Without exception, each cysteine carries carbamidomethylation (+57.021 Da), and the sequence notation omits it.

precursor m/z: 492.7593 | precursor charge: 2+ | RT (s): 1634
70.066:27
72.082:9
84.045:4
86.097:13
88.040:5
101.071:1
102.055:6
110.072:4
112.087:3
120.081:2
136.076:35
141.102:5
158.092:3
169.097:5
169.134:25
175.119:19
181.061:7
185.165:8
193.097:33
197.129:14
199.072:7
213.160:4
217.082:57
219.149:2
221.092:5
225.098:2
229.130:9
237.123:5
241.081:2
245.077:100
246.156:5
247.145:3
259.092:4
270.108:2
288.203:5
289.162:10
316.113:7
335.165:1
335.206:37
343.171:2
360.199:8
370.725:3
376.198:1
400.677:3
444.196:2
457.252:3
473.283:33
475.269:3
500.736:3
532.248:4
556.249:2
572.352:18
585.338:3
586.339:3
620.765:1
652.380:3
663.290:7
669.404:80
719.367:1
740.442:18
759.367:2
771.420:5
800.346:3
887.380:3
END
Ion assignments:
70.066,immonium P
72.082,immonium V
84.045,immonium E-H2O
86.097,immonium L/I
88.040,a1
102.055,immonium E
112.087,immonium R-NH3
141.102,internal-AP-CO
158.092,y1-NH3
169.097,internal-AP
169.134,internal-PV-CO
175.119,y1
185.165,internal-VL-CO
197.129,internal-PV
213.160,internal-VL
217.082,a2
229.130,y2-NH3
245.077,b2
246.156,y2
316.113,b3
335.206,y6++
343.171,y3-NH3
360.199,y3
370.725,y7++
473.283,y4
572.352,y5
652.380,y6-NH3
669.404,y6
740.442,y7
Assignment: DEAPVLNAR 0.99
Mods: none; Elemental formula: C41H69N13O15; Theoretical neutral mass: 983.5036 Da; Explained intensity: 74%; Cleavages seen: 7 of 8; From protein: NADH-quinone oxidoreductase chain 3 (nqo3, P29915); Location: 384-392; Precursor neutral mass: 983.504 Da; Residues whose order the peaks leave open: D1-E2
Probable second peptide in the scan: GYEELSHMQDNR, 3+, precursor 493.55. Ions: b2 221.092, y2 289.162, y4 532.248, y5 663.290, y6 800.346, y7 887.380

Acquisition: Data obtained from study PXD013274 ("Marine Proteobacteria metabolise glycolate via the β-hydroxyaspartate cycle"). The sample comes from Paracoccus denitrificans PD1222. Sample details: strain: PD1222; material: cells; time: mid-exponential phase; extract: SDS lysate, tryptic peptides (SP3). Protease: trypsin. Analysis was carried out on Q Exactive.